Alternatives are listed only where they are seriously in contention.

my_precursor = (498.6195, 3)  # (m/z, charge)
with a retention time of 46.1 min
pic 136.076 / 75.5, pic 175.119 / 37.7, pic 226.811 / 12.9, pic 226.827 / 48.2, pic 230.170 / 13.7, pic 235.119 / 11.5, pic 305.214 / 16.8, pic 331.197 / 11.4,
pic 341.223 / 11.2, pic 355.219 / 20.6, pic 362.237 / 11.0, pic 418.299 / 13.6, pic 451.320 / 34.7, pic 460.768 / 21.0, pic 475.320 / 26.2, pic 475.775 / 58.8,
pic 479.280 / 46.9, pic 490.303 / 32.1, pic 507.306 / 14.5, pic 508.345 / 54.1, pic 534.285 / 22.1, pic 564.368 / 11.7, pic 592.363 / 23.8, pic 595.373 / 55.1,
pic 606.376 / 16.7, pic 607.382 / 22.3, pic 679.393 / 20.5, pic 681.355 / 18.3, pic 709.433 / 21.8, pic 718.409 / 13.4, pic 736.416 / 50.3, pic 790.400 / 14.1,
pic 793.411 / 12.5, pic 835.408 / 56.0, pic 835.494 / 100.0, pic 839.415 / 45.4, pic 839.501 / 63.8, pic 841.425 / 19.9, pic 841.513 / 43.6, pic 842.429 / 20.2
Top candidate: (tmtpro)-SSISGYSGK(tmtpro)
Posterior probability: 99%
Molecular formula: C53[13C]14H110N12[15N]4O21
Bond coverage: 7 of 8
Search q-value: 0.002
Neutral mass: 1492.837 Da
Ions assigned:
136.076: immonium Y
305.214: intact tag
451.320: y1
479.280: b2
508.345: y2
564.368: a3
592.363: b3
595.373: y3
679.393: b4
718.409: b5-H2O
736.416: b5

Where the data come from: Digestion: trypsin. The instrument used was Orbitrap Fusion Lumos.